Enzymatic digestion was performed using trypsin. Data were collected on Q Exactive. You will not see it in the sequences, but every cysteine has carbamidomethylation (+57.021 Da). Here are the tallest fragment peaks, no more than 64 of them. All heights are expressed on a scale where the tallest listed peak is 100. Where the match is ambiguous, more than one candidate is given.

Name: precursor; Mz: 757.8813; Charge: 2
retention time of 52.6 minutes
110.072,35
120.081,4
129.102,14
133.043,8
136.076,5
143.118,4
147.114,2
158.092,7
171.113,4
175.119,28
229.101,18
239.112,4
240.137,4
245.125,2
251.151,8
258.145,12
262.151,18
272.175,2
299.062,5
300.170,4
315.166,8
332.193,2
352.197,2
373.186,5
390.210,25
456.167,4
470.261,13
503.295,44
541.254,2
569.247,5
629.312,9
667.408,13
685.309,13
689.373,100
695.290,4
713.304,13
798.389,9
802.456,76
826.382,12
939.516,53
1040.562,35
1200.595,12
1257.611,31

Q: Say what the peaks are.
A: 175.119 y1+ +R, 262.151 y2+ +S, 390.210 y3+ +Q, 503.295 y4+ +L, 689.373 y5+ +W, 802.456 y6+ +L, 939.516 y7+ +H, 470.261 y7++, 1040.562 y8+ +T, 1200.595 y9+ +C, 1257.611 y10+ +G, 629.312 y10++, 258.145 b3+ +SGL, 315.166 b4+ +G, 713.304 b7+ +CTH, 826.382 b8+ +L, 158.092 y1-NH3+, 245.125 y2-NH3+, 373.186 y3-NH3+, 240.137 b3-H2O+, 695.290 b7-H2O+, 685.309 a7+, 798.389 a8+, 143.118 int. GL-CO, 171.113 int. GL, 239.112 int. TH, 251.151 int. HL, 272.175 int. LW-CO, 300.170 int. LW, 352.197 int. THL, 456.167 int. GCTH, 110.072 Imm-H, 133.043 Imm-C(cam)

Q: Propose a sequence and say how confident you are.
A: SGLGCTHLWLQSR
Confidence in the match: secure

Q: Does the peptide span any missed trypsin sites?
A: None were missed.

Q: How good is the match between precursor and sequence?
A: Error in ppm: +1.4 (calculated m/z 757.8803).

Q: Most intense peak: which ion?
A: m/z 689.373, ion y5+, the last 5 residues (WLQSR), charge 1+.